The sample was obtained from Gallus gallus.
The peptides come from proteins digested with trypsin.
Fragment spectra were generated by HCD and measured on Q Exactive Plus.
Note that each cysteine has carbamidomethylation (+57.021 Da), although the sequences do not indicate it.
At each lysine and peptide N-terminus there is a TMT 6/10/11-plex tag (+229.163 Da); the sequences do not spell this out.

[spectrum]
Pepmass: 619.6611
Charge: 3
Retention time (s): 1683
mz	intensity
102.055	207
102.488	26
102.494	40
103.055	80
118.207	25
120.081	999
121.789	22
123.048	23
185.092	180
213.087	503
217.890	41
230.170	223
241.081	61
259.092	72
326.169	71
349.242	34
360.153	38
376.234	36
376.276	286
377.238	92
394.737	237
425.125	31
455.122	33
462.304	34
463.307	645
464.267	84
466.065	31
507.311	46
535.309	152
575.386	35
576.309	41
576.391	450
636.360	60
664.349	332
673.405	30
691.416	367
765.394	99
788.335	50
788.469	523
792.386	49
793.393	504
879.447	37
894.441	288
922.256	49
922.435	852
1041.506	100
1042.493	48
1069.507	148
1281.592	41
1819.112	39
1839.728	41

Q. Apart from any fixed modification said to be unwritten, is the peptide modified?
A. No, there is none to report.

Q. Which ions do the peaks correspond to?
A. imm(F) (120.08) | b(6) (922.44) | y(2) (463.31) | y(5) (788.47) | b(5) (793.39) | internal PD (213.09) | y(3) (576.39) | y(4) (691.42) | b(4) (664.35) | a(6) (894.44) | y(1) (376.28) | y(5)++ (394.74) | intact tag (230.17) | imm(E) (102.06) | internal PD-CO (185.09) | b(3) (535.31) | b(7) (1069.51) | a(7) (1041.51) | a(5) (765.39) | b(1) (377.24) | b(2) (464.27) | internal EE (259.09) | internal PDL (326.17) | internal EE-H2O (241.08) | a(3) (507.31) | b(9) (1281.59) | internal FPD (360.15) | a(1) (349.24) | y(4)-H2O (673.41)

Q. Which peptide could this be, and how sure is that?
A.
#1 FSAEEEFPDLSK 0.99

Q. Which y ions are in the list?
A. y1, y2, y3, y4 and y5.

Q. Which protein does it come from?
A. Creatine kinase M-type (CKM, P00565), residues 14 to 25.

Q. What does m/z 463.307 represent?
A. m/z 463.307 is due to y(2), that is, the last 2 residues (SK), charge 1+.